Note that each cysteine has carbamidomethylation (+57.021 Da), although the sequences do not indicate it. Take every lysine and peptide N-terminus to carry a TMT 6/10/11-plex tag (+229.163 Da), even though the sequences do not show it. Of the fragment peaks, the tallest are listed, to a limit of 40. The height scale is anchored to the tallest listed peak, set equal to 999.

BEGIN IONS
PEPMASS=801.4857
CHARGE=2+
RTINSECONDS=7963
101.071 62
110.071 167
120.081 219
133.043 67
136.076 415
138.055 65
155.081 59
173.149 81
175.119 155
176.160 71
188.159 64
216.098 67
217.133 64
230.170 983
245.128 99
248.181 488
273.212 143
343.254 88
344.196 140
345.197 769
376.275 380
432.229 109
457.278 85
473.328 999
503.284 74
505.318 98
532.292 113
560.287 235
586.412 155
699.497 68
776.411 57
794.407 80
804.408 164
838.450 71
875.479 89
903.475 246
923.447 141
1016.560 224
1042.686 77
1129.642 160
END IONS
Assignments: Imm-Q at 101.071, Imm-F at 120.081, internal SQ at 216.098, internal PF-CO at 217.133, whole tag at 230.170, internal PF at 245.128, internal PFV at 344.196, b1 at 345.197, y1 at 376.275, b2 at 432.229, internal PFVL at 457.278, y2 at 473.328, a3 at 532.292, b3 at 560.287, y3 at 586.412, y4 at 699.497, a5 at 776.411, b5 at 804.408, a6 at 875.479, b6 at 903.475, b7 at 1016.560, y7 at 1042.686, b8 at 1129.642
Best candidate: N[Deamidated]SQPFVLLPK (99%)
Modified residues: deamidation on N1; Formula: C70[13C]8H126N14[15N]2O19; Matched intensity: 71%; Source protein: Protein Niban 1 (Niban1, Q3UW53); Location: 150-159

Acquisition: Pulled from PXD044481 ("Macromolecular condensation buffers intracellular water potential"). Material from Mus musculus was analysed. Proteolytic enzyme: trypsin. Instrument: Q Exactive, HCD.